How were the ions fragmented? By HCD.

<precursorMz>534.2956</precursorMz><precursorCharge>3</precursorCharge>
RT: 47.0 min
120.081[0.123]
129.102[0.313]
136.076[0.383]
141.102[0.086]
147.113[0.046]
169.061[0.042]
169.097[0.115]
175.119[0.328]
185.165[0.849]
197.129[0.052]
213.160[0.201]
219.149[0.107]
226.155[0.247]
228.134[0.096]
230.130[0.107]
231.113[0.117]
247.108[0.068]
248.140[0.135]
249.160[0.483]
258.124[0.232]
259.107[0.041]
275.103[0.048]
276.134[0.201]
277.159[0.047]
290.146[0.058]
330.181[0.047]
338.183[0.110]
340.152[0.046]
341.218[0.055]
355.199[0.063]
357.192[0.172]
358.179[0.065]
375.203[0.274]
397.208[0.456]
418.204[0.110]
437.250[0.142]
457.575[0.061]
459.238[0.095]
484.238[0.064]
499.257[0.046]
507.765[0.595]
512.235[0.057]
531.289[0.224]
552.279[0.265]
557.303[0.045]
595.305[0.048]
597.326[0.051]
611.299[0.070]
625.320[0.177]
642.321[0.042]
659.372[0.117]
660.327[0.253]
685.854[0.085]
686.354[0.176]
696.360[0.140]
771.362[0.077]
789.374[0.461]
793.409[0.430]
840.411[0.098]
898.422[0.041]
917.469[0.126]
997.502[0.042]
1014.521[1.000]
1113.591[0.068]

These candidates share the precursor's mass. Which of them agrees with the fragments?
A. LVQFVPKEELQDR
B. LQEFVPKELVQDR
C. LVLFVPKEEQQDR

LVQFVPKEELQDR, option A. How many b and y ions does each candidate match? 14 for A, 3 for B and 4 for C.

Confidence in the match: 99%
Labelled peaks:
* 120.081 = imm(F)
* 175.119 = y1
* 185.165 = a2
* 197.129 = int(VP)
* 213.160 = b2
* 226.155 = int(PK)
* 228.134 = int(VQ)
* 248.140 = int(QF-CO)
* 276.134 = int(QF)
* 290.146 = y2
* 341.218 = b3
* 355.199 = int(PKE)
* 375.203 = int(VQF)
* 418.204 = y3
* 459.238 = y7^2
* 484.238 = int(PKEE)
* 507.765 = y8^2
* 531.289 = y4
* 557.303 = y9^2
* 597.326 = int(PKEEL)
* 642.321 = y5-H2O
* 660.327 = y5
* 685.854 = y11-H2O^2
* 686.354 = y11-NH3^2
* 771.362 = y6-H2O
* 789.374 = y6
* 917.469 = y7
* 997.502 = y8-NH3
* 1014.521 = y8
* 1113.591 = y9